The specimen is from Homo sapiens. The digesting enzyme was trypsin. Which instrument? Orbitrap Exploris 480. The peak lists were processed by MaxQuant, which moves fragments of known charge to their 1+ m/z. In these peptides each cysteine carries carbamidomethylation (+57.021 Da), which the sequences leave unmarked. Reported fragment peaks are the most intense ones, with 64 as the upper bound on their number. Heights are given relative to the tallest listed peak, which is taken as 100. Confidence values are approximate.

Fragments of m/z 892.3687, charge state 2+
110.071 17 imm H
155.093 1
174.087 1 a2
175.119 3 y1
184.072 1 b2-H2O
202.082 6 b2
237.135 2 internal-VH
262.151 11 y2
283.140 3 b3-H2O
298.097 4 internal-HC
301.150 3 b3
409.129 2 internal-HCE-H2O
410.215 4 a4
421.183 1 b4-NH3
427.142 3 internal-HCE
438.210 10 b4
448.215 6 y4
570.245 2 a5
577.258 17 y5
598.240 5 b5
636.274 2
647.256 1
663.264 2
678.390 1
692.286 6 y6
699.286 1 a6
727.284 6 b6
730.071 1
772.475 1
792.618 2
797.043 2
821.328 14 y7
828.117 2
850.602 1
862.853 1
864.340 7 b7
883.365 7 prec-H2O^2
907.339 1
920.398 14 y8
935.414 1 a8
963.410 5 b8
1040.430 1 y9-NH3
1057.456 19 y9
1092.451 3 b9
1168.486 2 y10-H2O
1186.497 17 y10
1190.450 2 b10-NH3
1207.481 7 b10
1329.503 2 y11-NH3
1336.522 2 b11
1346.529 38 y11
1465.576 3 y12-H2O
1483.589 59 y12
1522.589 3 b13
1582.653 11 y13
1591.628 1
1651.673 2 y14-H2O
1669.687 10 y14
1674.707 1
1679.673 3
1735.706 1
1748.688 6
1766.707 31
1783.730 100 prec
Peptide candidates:
  NSVHCEHVEDEGESR (confidence 0.99)
Elemental formula: C69H106N24O30S
Precursor mass error: +0.1 ppm
Matched intensity: 88%
Bond coverage: 13 of 14
Source protein: Acetyl-CoA carboxylase 1 (ACACA, Q13085)
Position in protein: 1765-1779
Measured neutral mass: 1782.723 Da
Cleavage: one end was not made by the enzyme
Order not shown by the fragments: G12-E13